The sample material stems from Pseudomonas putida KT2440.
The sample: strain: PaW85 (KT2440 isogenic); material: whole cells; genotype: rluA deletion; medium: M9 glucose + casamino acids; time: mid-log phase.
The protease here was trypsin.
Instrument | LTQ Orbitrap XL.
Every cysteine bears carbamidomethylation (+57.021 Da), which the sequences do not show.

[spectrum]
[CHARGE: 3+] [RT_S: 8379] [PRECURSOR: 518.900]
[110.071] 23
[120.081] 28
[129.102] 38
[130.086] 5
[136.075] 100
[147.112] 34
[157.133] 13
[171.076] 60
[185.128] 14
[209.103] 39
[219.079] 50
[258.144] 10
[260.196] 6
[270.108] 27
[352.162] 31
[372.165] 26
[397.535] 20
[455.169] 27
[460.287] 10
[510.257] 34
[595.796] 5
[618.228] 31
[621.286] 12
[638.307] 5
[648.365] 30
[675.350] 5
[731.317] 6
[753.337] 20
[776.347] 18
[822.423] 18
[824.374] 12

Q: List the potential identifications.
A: DMAHYIADQSFEK
Posterior probability: 0.99

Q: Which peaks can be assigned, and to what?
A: 147.112 y1+, 510.257 y4+, 638.307 y5+, 753.337 y6+, 824.374 y7+, 455.169 b4+, 618.228 b5+, 731.317 b6+, 129.102 y1-H2O+, 130.086 y1-NH3+, 258.144 y2-H2O+, 621.286 y5-NH3+, 219.079 a2+, 157.133 int. IA-CO, 185.128 int. IA, 209.103 int. AH, 372.165 int. AHY, 110.071 imm H, 120.081 imm F, 136.075 imm Y

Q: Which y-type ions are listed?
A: y1, y4, y5, y6 and y7.

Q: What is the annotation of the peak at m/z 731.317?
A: Assignment for m/z 731.317: b6+, i.e. the first 6 residues (DMAHYI), charge 1+.